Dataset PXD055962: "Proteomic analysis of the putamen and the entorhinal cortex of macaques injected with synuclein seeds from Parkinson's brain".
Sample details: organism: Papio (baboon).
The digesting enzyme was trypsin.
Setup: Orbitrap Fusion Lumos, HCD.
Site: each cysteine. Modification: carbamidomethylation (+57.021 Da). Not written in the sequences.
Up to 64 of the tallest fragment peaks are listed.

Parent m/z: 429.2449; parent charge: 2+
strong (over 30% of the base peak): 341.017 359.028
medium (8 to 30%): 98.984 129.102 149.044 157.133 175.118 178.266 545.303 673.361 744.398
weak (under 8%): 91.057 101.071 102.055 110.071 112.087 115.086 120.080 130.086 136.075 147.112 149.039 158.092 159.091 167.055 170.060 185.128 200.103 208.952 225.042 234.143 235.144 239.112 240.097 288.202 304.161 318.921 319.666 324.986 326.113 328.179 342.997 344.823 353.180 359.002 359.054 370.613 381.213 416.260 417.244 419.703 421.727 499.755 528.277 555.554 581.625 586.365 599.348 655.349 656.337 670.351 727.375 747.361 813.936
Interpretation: IAQQLER [fair, 80%] / LAQQLER [speculative, 20%]
The sequence fits with Ile and with Leu.
Neutral mass: 856.475 Da
Interpreted peaks for the first candidate: 101.07 is Q immonium, 102.06 is E immonium, 112.09 is R-NH3 immonium, 157.13 is a2, 158.09 is y1-NH3, 175.12 is y1, 185.13 is b2, 304.16 is y2, 328.18 is y5-H2O(2+), 417.24 is y3, 528.28 is y4-NH3, 545.30 is y4, 655.35 is y5-H2O, 656.34 is y5-NH3, 673.36 is y5, 727.38 is y6-NH3, 744.40 is y6